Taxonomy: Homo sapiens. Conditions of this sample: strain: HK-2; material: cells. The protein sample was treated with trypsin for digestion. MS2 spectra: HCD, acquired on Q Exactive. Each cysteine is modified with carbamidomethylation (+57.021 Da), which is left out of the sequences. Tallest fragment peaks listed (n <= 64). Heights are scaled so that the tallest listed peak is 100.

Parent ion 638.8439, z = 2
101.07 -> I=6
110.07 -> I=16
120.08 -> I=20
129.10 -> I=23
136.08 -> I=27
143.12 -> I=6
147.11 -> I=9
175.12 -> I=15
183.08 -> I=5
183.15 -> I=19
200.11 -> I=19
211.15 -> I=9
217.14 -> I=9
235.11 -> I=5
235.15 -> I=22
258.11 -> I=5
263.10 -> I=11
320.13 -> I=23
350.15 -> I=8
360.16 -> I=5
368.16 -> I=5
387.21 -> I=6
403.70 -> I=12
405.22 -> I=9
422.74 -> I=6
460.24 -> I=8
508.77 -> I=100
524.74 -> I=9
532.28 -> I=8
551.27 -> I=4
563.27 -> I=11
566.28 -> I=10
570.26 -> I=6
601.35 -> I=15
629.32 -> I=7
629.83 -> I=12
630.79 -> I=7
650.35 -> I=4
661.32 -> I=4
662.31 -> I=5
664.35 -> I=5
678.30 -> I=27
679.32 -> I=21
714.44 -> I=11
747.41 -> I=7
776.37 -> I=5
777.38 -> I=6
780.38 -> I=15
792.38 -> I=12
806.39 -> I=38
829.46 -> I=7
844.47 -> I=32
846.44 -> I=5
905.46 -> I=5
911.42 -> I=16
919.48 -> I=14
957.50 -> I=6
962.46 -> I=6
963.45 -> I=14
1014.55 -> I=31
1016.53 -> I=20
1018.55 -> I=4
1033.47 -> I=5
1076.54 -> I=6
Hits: {"VYGGADIGQQIR": 0.90}
PTMs: none | Theoretical neutral mass: 1275.6571 Da | Error: +12.6 ppm | Bond coverage: 5 of 11 | Cleavage: one end was not made by the enzyme | Order not fixed by the main ion series: V1-Y2, G3-A5, G8-I11
Marked peaks: 175.12 -> y1, 601.35 -> y5, 714.44 -> y6, 829.46 -> y7, 1014.55 -> y10, 101.07 -> Q immonium, 136.08 -> Y immonium